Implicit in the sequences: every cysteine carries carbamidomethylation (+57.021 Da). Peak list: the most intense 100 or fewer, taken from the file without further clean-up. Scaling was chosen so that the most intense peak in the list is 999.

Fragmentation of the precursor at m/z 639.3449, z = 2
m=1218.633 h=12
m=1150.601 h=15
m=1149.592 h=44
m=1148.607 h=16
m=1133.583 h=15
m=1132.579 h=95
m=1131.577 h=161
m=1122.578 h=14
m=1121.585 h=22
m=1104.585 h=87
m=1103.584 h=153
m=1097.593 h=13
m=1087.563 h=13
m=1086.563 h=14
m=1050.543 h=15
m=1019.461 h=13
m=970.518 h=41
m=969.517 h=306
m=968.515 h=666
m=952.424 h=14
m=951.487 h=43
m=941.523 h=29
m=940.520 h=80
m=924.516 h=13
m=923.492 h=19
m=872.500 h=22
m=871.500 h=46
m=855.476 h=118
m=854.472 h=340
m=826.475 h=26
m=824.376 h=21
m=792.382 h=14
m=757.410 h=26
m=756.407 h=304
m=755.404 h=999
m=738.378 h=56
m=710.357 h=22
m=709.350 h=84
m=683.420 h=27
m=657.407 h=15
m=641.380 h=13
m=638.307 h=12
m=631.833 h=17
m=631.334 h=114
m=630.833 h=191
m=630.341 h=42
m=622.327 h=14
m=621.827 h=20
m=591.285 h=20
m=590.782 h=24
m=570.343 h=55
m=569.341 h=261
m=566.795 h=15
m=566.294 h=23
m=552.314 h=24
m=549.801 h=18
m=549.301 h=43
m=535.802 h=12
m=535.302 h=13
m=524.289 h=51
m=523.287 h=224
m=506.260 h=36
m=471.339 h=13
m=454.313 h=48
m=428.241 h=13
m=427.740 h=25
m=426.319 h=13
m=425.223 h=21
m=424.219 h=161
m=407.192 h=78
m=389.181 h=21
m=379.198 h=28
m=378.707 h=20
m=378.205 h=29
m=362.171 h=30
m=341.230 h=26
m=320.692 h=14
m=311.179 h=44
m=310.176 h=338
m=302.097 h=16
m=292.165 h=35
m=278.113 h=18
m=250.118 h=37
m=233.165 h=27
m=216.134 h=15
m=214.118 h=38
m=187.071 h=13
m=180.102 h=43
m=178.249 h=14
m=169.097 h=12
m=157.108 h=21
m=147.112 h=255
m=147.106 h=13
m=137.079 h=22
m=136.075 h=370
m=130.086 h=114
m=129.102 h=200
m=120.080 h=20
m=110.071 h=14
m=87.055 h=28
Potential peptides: {"RALLDADVNYK": "99%"}
PTMs: none
Molecular formula: C56H92N16O18
Bonds covered: 10 of 10
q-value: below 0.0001
Source protein: Signal recognition particle protein (ffh, A0A2M8TPJ8)
Protein positions: 36-46
Residues whose order the peaks leave open: none
Annotation:
imm. N 87.06
y1-H2O 129.10
y1-NH3 130.09
imm. Y 136.08
imm. Y 13C 137.08
y1 147.11
internal DA 187.07
internal VN 214.12
internal NY-CO 250.12
internal NY 278.11
y2-H2O 292.17
internal DAD 302.10
y2 310.18
y2 13C 311.18
b6++ 320.69
b3 341.23
b7++ 378.21
b7++ 13C 378.71
y3-NH3 407.19
y3 424.22
y3 13C 425.22
a4 426.32
b8++ 427.74
b8++ 13C 428.24
b4 454.31
y4-NH3 506.26
y4 523.29
y4 13C 524.29
b5-NH3 552.31
b10++ 566.29
b10++ 13C 566.80
b5 569.34
b5 13C 570.34
prec-H2O++ 630.34
prec-NH3++ 630.83
prec-NH3++ 13C 631.33
prec-NH3++ 13C2 631.83
y6 709.35
y6 13C 710.36
b7-NH3 738.38
b7 755.40
b7 13C 756.41
b7 13C2 757.41
y7 824.38
a8 826.48
b8 854.47
b8 13C 855.48
a9 940.52
a9 13C 941.52
b9-NH3 951.49
b9 968.52
b9 13C 969.52
b9 13C2 970.52
y9 1050.54
a10 1103.58
a10 13C 1104.59
y10 1121.59
b10 1131.58
b10 13C 1132.58
b10 13C2 1133.58

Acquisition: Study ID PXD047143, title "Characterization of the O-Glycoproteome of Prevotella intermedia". Source organism: Prevotella intermedia ATCC 25611 = DSM 20706. Conditions of this sample: strain: ATCC 25611. Digestion of the proteins employed trypsin. Run on Orbitrap Fusion Lumos.